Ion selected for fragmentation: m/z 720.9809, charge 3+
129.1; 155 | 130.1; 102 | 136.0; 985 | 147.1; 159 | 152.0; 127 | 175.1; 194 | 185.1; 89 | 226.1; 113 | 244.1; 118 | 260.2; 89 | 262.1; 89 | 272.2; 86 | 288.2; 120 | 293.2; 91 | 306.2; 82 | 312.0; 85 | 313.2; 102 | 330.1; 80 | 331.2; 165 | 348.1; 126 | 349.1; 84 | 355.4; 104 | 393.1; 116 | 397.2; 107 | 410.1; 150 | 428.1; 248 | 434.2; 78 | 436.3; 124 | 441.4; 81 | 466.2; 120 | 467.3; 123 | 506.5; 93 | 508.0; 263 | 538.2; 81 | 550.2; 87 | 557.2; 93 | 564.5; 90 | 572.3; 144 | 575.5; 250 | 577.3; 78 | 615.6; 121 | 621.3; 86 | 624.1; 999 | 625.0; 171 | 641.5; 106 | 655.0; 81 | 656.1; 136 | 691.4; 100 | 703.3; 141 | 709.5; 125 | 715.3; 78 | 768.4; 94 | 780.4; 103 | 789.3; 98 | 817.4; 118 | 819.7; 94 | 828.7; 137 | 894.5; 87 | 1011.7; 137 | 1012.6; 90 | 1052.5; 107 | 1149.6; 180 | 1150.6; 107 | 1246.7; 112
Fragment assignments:
175.1  y1 +R
572.3  y4 +HLF
709.5  y5 +H
355.4  y5^2
780.4  y6 +A
894.5  y7 +N
1052.5  y9 +SA
1149.6  y10 +P
575.5  y10^2
1246.7  y11 +P
624.1  y11^2
397.2  b4-H3PO4
817.4  b8-H3PO4
506.5  b10-H3PO4^2 or b9^2
691.4  b13^2 or y5-H2O
715.3  parent-H2O^3
1150.6  y10+i
Ranking: {"T(+79.97)PTDS(+79.97)PGVPPSANAHHLFR": "85%", "TPT(+79.97)DS(+79.97)PGVPPSANAHHLFR": "10%"}
These differ only in where the modification sits.
Mods: phosphorylation on T1 and phosphorylation on S5; Chemical formula: C88H135N27O33P2; Theoretical neutral mass: 2159.9191 Da; Error: +0.8 ppm; Cleavages seen: 8 of 18; From protein: Ribosomal protein S6 kinase alpha-2 (Rps6ka2, Q9WUT3); Observed mass: 2159.921 Da

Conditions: Organism(s): Mus musculus. Recorded on Orbitrap Fusion Lumos. Fragment m/z values are accurate only to about 0.5.